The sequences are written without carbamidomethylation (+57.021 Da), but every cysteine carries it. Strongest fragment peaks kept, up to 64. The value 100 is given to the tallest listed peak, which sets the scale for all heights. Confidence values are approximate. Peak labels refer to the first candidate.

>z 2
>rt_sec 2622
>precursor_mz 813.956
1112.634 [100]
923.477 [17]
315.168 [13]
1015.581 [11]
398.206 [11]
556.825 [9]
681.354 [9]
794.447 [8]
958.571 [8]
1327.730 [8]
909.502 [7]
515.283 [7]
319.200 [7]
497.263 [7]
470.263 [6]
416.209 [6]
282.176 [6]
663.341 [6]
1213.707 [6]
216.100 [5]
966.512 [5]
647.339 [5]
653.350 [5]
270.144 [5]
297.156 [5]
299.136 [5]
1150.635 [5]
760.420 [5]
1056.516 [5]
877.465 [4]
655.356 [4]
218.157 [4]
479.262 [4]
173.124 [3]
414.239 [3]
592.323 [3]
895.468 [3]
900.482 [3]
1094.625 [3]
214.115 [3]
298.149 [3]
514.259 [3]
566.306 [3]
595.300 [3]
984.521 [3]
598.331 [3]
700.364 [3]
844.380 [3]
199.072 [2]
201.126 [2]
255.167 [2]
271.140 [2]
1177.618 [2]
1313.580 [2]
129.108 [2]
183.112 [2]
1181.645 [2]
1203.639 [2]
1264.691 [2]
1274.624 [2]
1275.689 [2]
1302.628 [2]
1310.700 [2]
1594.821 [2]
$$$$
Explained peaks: [(319.200, "y3+"), (958.571, "y10+"), (1015.581, "y11+"), (1112.634, "y12+"), (556.825, "y12++"), (1213.707, "y13+"), (1327.730, "y14+"), (201.126, "b2+"), (414.239, "b4+"), (515.283, "b5+"), (1094.625, "y12-H2O+"), (598.331, "y13-H2O++"), (1310.700, "y14-NH3+"), (655.356, "y14-H2O++"), (183.112, "b2-H2O+"), (282.176, "b3-H2O+"), (497.263, "b5-H2O+"), (595.300, "b6-NH3+"), (1177.618, "b13-H2O+"), (216.100, "internal NT"), (297.156, "internal TVN-H2O"), (299.136, "internal PGGS"), (315.168, "internal TVN")]
Call: VTVNTPGGSPTLAITAK
ID confidence: highly likely
Lower-ranked matches: none close
Chemical formula: C71H123N19O24
Calculated mass: 1625.8988 Da
Explained intensity: 56%
Cleavages seen: 7 of 16
Measured neutral mass: 1625.897 Da

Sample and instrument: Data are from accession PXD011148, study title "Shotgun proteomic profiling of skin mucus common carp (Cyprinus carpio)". Sample organism: Cyprinus carpio. The sample: material: skin mucus; treatment: Ichthyophthirius multifiliis exposure by cohabitation; time: 9 days post-exposure; group: exposed 9 days. Proteolytic enzyme: trypsin. Recorded on TripleTOF 5600.